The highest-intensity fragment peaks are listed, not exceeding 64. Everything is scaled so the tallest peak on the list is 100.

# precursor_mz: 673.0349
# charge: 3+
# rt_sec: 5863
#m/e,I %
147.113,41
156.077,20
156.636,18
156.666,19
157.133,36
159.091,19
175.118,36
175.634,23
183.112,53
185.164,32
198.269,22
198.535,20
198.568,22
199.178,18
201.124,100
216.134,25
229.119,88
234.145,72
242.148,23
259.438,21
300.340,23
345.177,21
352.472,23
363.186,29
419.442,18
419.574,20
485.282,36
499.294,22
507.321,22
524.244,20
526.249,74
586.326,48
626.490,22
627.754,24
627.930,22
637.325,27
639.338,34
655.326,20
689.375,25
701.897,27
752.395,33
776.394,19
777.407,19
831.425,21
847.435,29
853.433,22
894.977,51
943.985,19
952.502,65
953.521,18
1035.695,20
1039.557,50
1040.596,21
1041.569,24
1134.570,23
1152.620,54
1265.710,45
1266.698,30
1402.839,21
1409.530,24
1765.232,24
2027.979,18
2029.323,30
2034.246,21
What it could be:
1) LDTDGIHLLSSLLLYESK (0.99)
Mods: none; Elemental formula: C91H149N21O30; Theoretical neutral mass: 2016.0779 Da; Species: Homo sapiens; Precursor neutral mass: 2016.083 Da; Residues the ladder does not order: T3-I6, S10-L13
Peak assignments: 147.113 is y1, 201.124 is a2, 216.134 is y2-H2O, 229.119 is b2, 234.145 is y2, 345.177 is y3-H2O, 363.186 is y3, 526.249 is y4, 639.338 is y5, 701.897 is y12++, 847.435 is b8-H2O, 894.977 is y16++, 943.985 is y17-NH3++, 952.502 is y17++, 1039.557 is y9, 1134.570 is b11-H2O, 1265.710 is y11

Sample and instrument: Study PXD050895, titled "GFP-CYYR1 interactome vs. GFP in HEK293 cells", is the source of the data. The sample comes from Homo sapiens. Experimental condition: strain: HEK293; material: cell lysate; extract: GFP-Trap affinity pull-down. Enzyme used for proteolysis: trypsin. The peptide ions were fragmented by HCD; the mass spectrometer was Q Exactive HF-X.